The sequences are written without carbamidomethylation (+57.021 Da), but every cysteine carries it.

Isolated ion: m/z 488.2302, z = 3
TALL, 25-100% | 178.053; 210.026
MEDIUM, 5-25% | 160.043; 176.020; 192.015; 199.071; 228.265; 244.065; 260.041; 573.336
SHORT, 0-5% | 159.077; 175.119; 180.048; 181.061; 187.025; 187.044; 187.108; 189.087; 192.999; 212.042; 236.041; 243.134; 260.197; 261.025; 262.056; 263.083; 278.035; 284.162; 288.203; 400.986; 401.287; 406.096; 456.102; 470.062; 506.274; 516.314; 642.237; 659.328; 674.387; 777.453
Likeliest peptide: NTHCEFTGDILR
Est. probability: 0.90
Could also be: none in contention
Modifications: only the fixed ones
Molecular formula: C61H95N19O21S
Error: +1.2 ppm
Bond coverage: 7 of 11
Measured neutral mass: 1461.669 Da
Assignments: 573.336 is y5 | 199.071 is b2-NH3 | 175.119 is y1 | 401.287 is y3 | 674.387 is y6 | 642.237 is b5 | 288.203 is y2 | 516.314 is y4

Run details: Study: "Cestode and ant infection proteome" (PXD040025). In terms of species, the sample is from Temnothorax nylanderi. The study asks how the cestode Anomotaenia brevis changes its ant intermediate host Temnothorax nylanderi, which lives longer and changes behaviour and colour when infected. Haemolymph proteomes of infected ants and uninfected ants were compared to find parasite-secreted proteins and shifts in host proteins. Protein cleavage by trypsin. Spectra were acquired by HCD fragmentation; the instrument was Q Exactive HF.